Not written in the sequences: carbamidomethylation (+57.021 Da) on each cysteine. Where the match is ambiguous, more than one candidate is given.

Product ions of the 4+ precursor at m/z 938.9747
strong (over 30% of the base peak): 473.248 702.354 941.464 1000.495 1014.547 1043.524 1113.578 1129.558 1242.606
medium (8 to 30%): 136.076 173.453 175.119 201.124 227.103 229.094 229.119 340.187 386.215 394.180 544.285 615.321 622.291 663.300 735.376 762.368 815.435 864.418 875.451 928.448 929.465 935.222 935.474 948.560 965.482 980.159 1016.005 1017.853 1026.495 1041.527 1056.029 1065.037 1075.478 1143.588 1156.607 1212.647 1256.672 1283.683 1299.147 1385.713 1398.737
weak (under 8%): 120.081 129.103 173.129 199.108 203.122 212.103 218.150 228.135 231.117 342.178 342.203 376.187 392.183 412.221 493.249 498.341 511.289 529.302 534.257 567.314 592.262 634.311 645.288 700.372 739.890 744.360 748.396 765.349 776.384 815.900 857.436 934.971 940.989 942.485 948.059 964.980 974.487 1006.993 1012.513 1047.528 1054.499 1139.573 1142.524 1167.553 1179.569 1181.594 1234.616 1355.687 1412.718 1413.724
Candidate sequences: {"VETVDFRPVVQEGHYTATVEPELINNISAASPNR": "very strong, 99%"}
Formula: C164H258N46O55
Calculated mass: 3751.8806 Da
Error: -2.9 ppm
Matched intensity: 40%
Bonds covered: 17 of 33
Precursor neutral mass: 3751.870 Da
Assignments:
175.119 → y1+
386.215 → y3+
473.248 → y4+
544.285 → y5+
615.321 → y6+
702.354 → y7+
815.435 → y8+
1043.524 → y10+
1156.607 → y11+
1398.737 → y13+
748.396 → y14++
229.119 → b2+
700.372 → b12++
964.980 → b17++
1065.037 → b19++
1129.558 → b20++
1242.606 → b22++
1299.147 → b23++
1355.687 → b24++
1412.718 → b25++
980.159 → b26+++
1017.853 → b27+++
1026.495 → y10-NH3+
1139.573 → y11-NH3+
739.890 → y14-NH3++
1006.993 → b18-NH3++
1056.029 → b19-H2O++
201.124 → a2+
340.187 → int(PEL)
342.178 → int(INN)
567.314 → int(PELIN)
120.081 → Imm-F
136.076 → Imm-Y
965.482 → b17++ isotope

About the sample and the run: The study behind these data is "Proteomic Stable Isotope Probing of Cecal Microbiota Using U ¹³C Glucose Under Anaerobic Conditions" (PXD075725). Conditions of this sample: organism: mouse cecal microbiota; treatment: 100% U-13C glucose labelling; medium: deoxygenated M9 medium with 0.3 g/L sodium thioglycolate; setting: anaerobic incubation. Enzymatic digestion was performed using trypsin. MS2 spectra: HCD, acquired on Orbitrap Fusion Lumos.